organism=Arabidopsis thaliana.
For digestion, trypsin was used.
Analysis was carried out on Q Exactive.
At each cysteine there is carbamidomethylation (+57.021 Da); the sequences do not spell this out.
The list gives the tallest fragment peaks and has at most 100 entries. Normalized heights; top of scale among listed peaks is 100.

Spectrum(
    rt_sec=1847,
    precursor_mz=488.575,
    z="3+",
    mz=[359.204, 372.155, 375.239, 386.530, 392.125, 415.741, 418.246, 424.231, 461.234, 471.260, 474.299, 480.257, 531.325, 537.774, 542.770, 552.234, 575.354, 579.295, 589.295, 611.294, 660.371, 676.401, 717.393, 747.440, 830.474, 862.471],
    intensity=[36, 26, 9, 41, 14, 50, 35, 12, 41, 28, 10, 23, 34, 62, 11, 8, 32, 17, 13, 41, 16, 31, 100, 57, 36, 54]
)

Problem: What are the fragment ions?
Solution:
* 418.246 = y3
* 531.325 = y4
* 660.371 = y5
* 717.393 = y6
* 359.204 = y6^2
* 830.474 = y7
* 415.741 = y7^2
* 480.257 = y8^2
* 537.774 = y9^2
* 611.294 = y10^2
* 471.260 = y8-H2O^2
* 579.295 = y10-CH4SO^2
* 372.155 = b3-H2O

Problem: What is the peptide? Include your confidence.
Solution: ELM[Oxidation]DELGELKDR
Assignment confidence: secure

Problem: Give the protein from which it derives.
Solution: COP1-interactive protein 1 (CIP1, F4JZY1), residues 664 to 675; the same sequence is also encoded elsewhere (other genes: 4).

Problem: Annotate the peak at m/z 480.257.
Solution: m/z 480.257 is assigned as y8^2, that is, the last 8 residues (ELGELKDR), charge 2+.

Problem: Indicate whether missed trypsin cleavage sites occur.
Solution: 1, C-terminal to K10.